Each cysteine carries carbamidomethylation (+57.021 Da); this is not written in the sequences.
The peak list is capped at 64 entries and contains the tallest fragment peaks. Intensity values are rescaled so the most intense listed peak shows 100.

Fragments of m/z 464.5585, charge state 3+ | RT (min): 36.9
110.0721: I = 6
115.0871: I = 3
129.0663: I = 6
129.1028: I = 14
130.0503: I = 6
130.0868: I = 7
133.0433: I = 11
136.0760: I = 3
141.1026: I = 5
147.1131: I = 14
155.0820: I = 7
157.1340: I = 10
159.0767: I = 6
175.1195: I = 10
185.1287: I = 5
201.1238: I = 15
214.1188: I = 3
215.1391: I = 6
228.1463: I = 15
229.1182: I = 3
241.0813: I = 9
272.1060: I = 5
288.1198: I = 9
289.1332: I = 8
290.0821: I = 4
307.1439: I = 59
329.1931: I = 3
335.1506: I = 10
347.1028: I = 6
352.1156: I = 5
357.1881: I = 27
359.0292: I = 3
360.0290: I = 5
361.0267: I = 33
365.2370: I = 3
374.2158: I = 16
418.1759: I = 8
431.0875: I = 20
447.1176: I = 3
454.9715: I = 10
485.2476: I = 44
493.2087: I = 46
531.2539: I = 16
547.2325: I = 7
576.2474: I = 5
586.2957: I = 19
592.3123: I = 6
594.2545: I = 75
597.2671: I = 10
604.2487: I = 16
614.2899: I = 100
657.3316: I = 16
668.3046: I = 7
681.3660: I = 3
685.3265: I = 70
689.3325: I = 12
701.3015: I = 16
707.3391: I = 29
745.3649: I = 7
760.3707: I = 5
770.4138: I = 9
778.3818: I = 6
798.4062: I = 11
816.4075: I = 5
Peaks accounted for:
ion	m/z
y1	147.1131
y2	307.1439
y4	493.2087
y5	594.2545
y6	707.3391
y7	778.3818
b2	228.1463
b3	357.1881
b4	485.2476
b5	614.2899
b6	685.3265
b7	798.4062
y1-H2O	129.1028
y1-NH3	130.0868
y2-H2O	289.1332
y3-H2O	418.1759
y5-H2O	576.2474
y6-H2O	689.3325
y7-H2O	760.3707
b5-NH3	597.2671
b6-NH3	668.3046
a3	329.1931
a5	586.2957
a6	657.3316
a7	770.4138
internal-AL-CO	157.1340
internal-TG	159.0767
internal-AL	185.1287
internal-LT	215.1391
internal-TGE	288.1198
internal-EC	290.0821
internal-GEC	347.1028
imm C(cam)	133.0433
Suggested sequence: RAEQEALTGECK, probability 99%
Modified residues: only the fixed ones
Elemental formula: C55H94N18O22S
Theoretical neutral mass: 1390.6511 Da
Precursor error: +1.9 ppm
Explained intensity: 72%
Cleavages seen: 9 of 11
Protein's organism: Homo sapiens
Observed mass: 1390.654 Da
Residues whose order the peaks leave open: R1-A2, G9-E10

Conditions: The sample analysed here came from Homo sapiens. Recorded for this sample: strain: HEK293T; material: cells; method: Q Exactive, data-dependent MS/MS. Proteins were digested with trypsin. The technique used to fragment the peptides was HCD.